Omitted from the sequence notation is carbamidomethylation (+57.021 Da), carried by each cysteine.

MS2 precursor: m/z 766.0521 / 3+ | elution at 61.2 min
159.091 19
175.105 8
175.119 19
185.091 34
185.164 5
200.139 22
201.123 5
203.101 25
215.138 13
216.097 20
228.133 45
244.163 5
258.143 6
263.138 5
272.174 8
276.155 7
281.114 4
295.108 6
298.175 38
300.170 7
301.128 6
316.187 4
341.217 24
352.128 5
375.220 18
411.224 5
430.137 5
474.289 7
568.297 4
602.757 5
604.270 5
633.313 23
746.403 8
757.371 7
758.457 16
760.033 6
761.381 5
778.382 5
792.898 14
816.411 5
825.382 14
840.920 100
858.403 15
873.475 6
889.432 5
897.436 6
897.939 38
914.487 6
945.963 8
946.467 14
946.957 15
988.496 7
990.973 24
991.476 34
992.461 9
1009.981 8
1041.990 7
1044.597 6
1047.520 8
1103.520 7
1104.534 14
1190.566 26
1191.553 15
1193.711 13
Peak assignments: [(276.155, "y2"), (375.220, "y3"), (474.289, "y4"), (840.920, "y16^2+"), (897.939, "y17^2+"), (990.973, "y18^2+"), (1047.520, "y19^2+"), (203.101, "b2"), (316.187, "b3"), (258.143, "y2-18"), (889.432, "y17-17^2+"), (185.091, "b2-18"), (298.175, "b3-18"), (175.105, "a2"), (760.033, "parent-18^3+"), (430.137, "int. PGCD"), (159.091, "immonium W"), (991.476, "y18^2+ 13C")]
Possible sequences: {"TTLWNPGCDHAGIATQVVVEK": "90%"}
PTMs: only the fixed ones
Formula: C100H158N28O32S
Calculated mass: 2295.1318 Da
Error: +1.2 ppm
Bonds covered: 7 of 20
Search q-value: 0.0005

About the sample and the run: The sample was sourced from Nasonia vitripennis. The sample was digested using trypsin. The mass spectrometer used for acquisition was Q Exactive HF.